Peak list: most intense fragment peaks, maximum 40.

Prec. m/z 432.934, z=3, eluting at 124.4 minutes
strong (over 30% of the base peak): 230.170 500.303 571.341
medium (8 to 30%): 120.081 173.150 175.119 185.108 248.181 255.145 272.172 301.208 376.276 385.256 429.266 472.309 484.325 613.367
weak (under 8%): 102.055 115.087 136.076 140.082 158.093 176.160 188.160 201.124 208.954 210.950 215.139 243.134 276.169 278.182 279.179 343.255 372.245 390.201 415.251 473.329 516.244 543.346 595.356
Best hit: [TMT6plex]-AAGAALEVIPR [secure]
Formula: C55[13C]4H102N15[15N]O16; Monoisotopic mass: 1295.7764 Da; Matched intensity: 71%; Backbone bonds with an ion: 10 of 10; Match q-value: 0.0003; From protein: T-complex protein 1 subunit gamma (EHUX00137_LOCUS27321, A0A7S3WLS7); Measured neutral mass: 1295.780 Da; Stretches of unproven order: none
Ion assignments:
| m/z | ion |
|---|---|
| 102.055 | Imm-E |
| 158.093 | y1-17 |
| 175.119 | y1 |
| 215.139 | internal-LE-28 |
| 230.170 | whole tag |
| 243.134 | internal-LE |
| 255.145 | y2-17 |
| 272.172 | y2 |
| 301.208 | b1 |
| 372.245 | b2 |
| 385.256 | y3 |
| 429.266 | b3 |
| 472.309 | a4 |
| 484.325 | y4 |
| 500.303 | b4 |
| 543.346 | a5 |
| 571.341 | b5 |
| 595.356 | y5-18 |
| 613.367 | y5 |

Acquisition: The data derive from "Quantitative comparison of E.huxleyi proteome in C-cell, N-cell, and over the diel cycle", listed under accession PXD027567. The biological source of the sample is Emiliania huxleyi. Peptides were produced with trypsin as the protease. Peptides were fragmented with HCD and the spectra were recorded on Q Exactive HF.